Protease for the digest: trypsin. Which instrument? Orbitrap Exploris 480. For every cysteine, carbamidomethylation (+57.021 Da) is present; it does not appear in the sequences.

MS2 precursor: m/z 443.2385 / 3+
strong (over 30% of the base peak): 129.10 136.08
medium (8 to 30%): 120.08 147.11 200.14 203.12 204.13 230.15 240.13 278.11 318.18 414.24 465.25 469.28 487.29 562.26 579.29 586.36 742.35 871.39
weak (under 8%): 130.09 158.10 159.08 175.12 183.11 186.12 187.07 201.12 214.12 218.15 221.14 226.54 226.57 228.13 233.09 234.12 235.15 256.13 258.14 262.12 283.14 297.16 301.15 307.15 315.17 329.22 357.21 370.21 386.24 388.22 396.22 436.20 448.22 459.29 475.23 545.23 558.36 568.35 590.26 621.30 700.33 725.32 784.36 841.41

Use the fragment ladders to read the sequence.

Precursor m/z 443.2385, charge 3+, neutral mass 1326.694 Da.

Here is the y series, read from the C-terminus and starting from water plus a proton (19.018):
y1 147.11: +128.09 = K
y2 204.13: +57.02 = G
y3 318.18: +114.05 = N
y4 465.25: +147.07 = F
y5 579.29: +114.04 = N
y6 742.35: +163.06 = Y
y7 841.41: +99.06 = V
Mass difference, last y ion to MH+: 486.29 = an open gap

b-ion ladder, read starting at the N-terminus, from a single proton (1.007):
b2 230.15: +229.14 = a gap that fits K + T (order open)
b4 388.22: +158.07 = a gap that fits A + S, or G + T (order open)
b5 487.29: +99.07 = V
b6 586.36: +99.07 = V

These singly charged ions give only part of the sequence: [229.14 Da][158.07 Da]VVYNFNGK.

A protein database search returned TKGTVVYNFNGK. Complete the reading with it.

229.14 Da is TK, whose residues add up to 229.143.
158.07 Da is GT, whose residues add up to 158.069.
Calculated mass 1326.693 Da; observed 1326.694 Da.

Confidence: almost certain
Ion assignments:
* 120.08 = F immonium
* 129.10 = y1-H2O+
* 130.09 = y1-NH3+
* 136.08 = Y immonium
* 147.11 = y1+
* 159.08 = int(GT)
* 183.11 = int(TV-H2O)
* 186.12 = y2-H2O+
* 201.12 = int(TV)
* 204.13 = y2+
* 230.15 = b2+
* 234.12 = int(NF-CO)
* 235.15 = b5-H2O++
* 240.13 = int(GTV-H2O)
* 258.14 = int(GTV)
* 262.12 = int(NF)
* 278.11 = int(YN)
* 301.15 = y3-NH3+
* 318.18 = y3+
* 357.21 = int(GTVV)
* 370.21 = b4-H2O+
* 386.24 = int(KGTV)
* 388.22 = b4+
* 448.22 = y4-NH3+
* 459.29 = a5+
* 465.25 = y4+
* 469.28 = b5-H2O+
* 487.29 = b5+
* 558.36 = a6+
* 562.26 = y5-NH3+
* 568.35 = b6-H2O+
* 579.29 = y5+
* 586.36 = b6+
* 725.32 = y6-NH3+
* 742.35 = y6+
* 841.41 = y7+